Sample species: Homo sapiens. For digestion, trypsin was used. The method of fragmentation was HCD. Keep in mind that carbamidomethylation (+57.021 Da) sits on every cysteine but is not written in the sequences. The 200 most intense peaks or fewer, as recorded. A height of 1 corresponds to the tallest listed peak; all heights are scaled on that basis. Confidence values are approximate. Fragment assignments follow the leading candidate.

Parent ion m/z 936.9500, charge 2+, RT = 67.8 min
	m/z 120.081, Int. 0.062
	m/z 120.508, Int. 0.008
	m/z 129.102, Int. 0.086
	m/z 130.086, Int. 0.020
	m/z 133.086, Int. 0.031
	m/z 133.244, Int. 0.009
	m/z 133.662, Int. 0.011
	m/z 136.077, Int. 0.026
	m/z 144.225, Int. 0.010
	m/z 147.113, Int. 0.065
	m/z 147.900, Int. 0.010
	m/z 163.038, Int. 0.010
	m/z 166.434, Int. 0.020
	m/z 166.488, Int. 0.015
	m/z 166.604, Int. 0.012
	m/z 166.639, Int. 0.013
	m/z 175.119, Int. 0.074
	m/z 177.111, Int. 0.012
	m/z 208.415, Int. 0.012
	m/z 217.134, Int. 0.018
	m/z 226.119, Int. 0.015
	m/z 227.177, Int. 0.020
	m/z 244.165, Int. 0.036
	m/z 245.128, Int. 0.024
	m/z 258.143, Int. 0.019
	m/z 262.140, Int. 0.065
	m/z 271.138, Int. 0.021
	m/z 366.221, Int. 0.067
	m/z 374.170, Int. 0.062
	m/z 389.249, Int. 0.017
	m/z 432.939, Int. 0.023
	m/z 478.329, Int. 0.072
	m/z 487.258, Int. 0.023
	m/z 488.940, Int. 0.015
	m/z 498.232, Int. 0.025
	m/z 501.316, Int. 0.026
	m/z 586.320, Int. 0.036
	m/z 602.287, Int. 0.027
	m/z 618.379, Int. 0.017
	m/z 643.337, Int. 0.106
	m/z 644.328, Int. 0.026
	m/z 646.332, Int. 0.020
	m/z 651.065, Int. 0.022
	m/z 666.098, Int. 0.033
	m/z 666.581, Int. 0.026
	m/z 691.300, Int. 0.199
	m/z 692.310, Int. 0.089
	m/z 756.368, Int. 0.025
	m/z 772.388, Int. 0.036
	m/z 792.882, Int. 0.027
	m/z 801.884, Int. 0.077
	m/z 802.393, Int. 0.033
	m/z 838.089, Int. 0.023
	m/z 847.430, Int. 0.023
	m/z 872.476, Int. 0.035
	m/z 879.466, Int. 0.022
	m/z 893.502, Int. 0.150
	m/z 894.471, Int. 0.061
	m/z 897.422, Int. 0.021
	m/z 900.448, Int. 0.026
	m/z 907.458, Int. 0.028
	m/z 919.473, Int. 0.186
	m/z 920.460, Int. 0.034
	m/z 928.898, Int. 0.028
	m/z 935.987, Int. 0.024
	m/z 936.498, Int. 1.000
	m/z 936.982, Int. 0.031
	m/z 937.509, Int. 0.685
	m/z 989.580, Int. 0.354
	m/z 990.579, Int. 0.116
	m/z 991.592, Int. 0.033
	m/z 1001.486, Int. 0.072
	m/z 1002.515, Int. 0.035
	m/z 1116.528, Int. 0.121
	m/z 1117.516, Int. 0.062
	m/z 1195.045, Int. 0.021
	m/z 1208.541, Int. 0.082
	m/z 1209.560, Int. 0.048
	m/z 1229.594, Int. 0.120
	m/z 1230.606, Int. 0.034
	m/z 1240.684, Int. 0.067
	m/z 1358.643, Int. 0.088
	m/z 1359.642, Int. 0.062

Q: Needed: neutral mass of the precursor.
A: 1871.885 Da, which is the difference m/z − 1.00728 multiplied by 2.

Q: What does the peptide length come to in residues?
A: The peptide is 17 residues long.

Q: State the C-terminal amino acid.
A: Lysine (K)

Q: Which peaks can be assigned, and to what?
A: 120.081 imm F; 129.102 a2; 130.086 y1-NH3; 147.113 y1; 262.140 y2; 271.138 b3; 374.170 int PFE; 487.258 int PFEL; 498.232 b5-NH3; 586.320 y5; 643.337 y6; 772.388 y7; 792.882 y14-H2O++; 801.884 y14++; 802.393 y14++ isotope; 900.448 y8; 1001.486 y9; 1116.528 y10; 1229.594 y11; 1230.606 y11 isotope; 1358.643 y12; 1359.642 y12 isotope

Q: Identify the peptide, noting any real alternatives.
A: VGNPFELDTQQ[Deamidated]GPQVDK [0.95]

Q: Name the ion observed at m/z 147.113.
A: At m/z 147.113 the ion is y1, which denotes the last residue (K), charge 1+.

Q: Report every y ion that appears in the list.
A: y1, y2, y5, y6, y7, y8, y9, y10, y11, y12 and y14.

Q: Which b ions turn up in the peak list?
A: b3.